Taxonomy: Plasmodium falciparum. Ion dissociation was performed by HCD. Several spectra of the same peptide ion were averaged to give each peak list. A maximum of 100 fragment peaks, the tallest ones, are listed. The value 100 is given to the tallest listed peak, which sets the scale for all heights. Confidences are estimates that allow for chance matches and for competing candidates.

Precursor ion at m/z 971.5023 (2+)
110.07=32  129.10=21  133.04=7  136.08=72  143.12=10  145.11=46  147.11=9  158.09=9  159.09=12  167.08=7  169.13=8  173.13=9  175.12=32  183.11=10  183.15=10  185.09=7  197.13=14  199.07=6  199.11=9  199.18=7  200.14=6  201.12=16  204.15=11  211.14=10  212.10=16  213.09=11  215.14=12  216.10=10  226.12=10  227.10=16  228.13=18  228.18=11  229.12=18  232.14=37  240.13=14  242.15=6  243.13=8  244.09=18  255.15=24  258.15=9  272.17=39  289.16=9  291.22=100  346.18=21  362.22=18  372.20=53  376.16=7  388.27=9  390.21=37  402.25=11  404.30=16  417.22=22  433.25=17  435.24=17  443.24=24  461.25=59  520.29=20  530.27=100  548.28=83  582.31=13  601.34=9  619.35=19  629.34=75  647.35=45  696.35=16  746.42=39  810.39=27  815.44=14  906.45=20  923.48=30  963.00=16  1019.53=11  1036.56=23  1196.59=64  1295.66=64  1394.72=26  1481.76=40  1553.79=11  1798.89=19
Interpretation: (itraq4)-SGTASVVC(cam)LLNNFYPR
ID confidence: 99%
Mods: an iTRAQ 4-plex tag on the N-terminus and carbamidomethylation on C8
Molecular formula: C83[13C]3H136N23[15N]O25S
Monoisotopic mass: 1940.9900 Da
Intensity explained: 71%
Order not shown by the fragments: none
Fragment ions:
530.27 → b5-H2O
548.28 → b5
629.34 → b6-H2O
136.08 → imm(Y)
1295.66 → y10
1196.59 → y9
461.25 → b4
372.20 → b3-H2O
145.11 → tag ion
647.35 → b6
1481.76 → y12
272.17 → y2
746.42 → b7
232.14 → b1
390.21 → b3
175.12 → y1
923.48 → y7
810.39 → y6
1394.72 → y11
443.24 → b4-H2O
255.15 → y2-NH3
1036.56 → y8
417.22 → y3-H2O
520.29 → a5
906.45 → b8
619.35 → a6
228.13 → int LN
362.22 → a3
433.25 → a4
435.24 → y3
963.00 → precursor-NH3++
696.35 → y5
240.13 → int ASV-H2O
582.31 → y4
204.15 → a1
1019.53 → b9
158.09 → y1-NH3
258.15 → int ASV
289.16 → b2
133.04 → imm(C(cam))
376.16 → int NNF
200.14 → int LN-CO